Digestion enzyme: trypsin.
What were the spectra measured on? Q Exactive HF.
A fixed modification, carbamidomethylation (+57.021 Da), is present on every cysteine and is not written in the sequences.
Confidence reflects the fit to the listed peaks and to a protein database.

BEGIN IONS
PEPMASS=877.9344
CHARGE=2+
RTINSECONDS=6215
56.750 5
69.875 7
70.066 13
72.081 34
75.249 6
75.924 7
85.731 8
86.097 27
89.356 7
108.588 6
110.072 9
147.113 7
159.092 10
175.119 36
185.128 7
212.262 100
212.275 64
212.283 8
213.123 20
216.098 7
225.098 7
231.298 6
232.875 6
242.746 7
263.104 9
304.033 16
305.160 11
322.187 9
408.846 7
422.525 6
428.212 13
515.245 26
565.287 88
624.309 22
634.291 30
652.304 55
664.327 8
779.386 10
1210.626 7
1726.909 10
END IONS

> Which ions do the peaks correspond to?
y1 +R (175.119), y2 +F (322.187), y4 +GW (565.287), y6 +VD (779.386), y11(2+) (664.327), b2 +[Acetyl]-AV (213.123), b4 +SQ (428.212), b5 +S (515.245), b6 +H (652.304), b12(2+) (624.309), y2-NH3 (305.160), b6-H2O (634.291), a2 (185.128), internal-SQ (216.098), internal-SH (225.098), P immonium (70.066), V immonium (72.081), L/I immonium (86.097), H immonium (110.072), W immonium (159.092)

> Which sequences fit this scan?
[Acetyl]-AVSQSHPNIVDGWFR
How sure: 99%
Alternative assignments: -